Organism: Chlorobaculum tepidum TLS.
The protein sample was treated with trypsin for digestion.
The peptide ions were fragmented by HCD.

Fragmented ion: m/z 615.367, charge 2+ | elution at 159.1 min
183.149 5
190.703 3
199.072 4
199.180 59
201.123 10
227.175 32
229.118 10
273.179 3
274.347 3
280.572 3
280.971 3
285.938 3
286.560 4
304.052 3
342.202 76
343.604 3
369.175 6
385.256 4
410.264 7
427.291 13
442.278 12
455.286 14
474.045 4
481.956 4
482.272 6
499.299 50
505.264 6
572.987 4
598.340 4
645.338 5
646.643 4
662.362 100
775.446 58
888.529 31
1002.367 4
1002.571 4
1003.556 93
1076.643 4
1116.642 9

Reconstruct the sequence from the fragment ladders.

Charge 2+ and m/z 615.367 put the neutral mass of the precursor at 1228.719 Da.

Starting from water plus a proton (19.018), the y series reads from the C-terminus:
y ion 385.256: +366.238 = a gap, left open
y ion 442.278: +57.022 = G
y ion 499.299: +57.021 = G
y ion 662.362: +163.063 = Y
y ion 775.446: +113.084 = L/I
y ion 888.529: +113.083 = L/I
y ion 1003.556: +115.027 = D
y ion 1116.642: +113.086 = L/I
How far from the last y ion to MH+? 113.08 = L/I

b series, N-terminal residue first, counted from a proton (1.007):
b2 227.175: +226.168 = a gap consistent with L/I + L/I
b3 342.202: +115.027 = D
b4 455.286: +113.084 = L/I

Combined: LLDLLYGG[366.238 Da]. These steps give only the mass of each gap. L is written for L/I.

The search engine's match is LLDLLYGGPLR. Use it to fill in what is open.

Gap 366.238 -> PLR (366.238)
Its calculated mass is 1228.718 Da, and the precursor gives 1228.719.

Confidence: confident
Interpreted peaks: {"y6+": 662.362, "y9+": 1003.556, "b3+": 342.202, "a2+": 199.180, "y7+": 775.446, "y5+": 499.299, "b2+": 227.175, "y8+": 888.529, "b4+": 455.286, "a4+": 427.291, "y4+": 442.278, "int LD": 229.118, "int LD-CO": 201.123, "y10+": 1116.642, "y5-NH3+": 482.272, "int DLLY": 505.264, "y6-NH3+": 645.338, "y3+": 385.256}